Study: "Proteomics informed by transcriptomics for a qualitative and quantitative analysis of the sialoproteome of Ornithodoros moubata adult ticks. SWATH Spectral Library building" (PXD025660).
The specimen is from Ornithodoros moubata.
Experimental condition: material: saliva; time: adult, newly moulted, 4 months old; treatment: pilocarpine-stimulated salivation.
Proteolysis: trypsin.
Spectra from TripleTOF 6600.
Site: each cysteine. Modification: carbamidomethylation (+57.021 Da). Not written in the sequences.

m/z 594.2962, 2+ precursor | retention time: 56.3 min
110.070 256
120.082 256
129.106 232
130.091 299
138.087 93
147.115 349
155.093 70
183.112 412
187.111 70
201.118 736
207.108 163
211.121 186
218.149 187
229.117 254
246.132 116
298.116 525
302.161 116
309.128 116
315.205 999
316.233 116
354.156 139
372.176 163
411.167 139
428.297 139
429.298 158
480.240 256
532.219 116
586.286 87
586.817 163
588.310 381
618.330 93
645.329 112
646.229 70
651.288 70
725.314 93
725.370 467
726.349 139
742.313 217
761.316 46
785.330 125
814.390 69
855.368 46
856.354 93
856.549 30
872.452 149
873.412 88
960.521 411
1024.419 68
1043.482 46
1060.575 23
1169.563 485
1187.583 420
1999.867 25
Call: EVSFHCLPAK
Certainty: 0.99
Alternatives: nothing close
Matched intensity: 52%
Backbone bonds with an ion: 8 of 9
Species: Ornithodoros moubata
Assignments: y3 at 315.205, a2 at 201.118, y6 at 725.370, precursor at 1187.583, y5 at 588.310, y1 at 147.115, y1-NH3 at 130.091, imm. H at 110.070, imm. F at 120.082, y8 2+ at 480.240, b2 at 229.117, b6-H2O at 742.313, y2 at 218.149, y7 at 872.452, y4 at 428.297, b7 at 873.412, VS internal at 187.111, b7-H2O at 855.368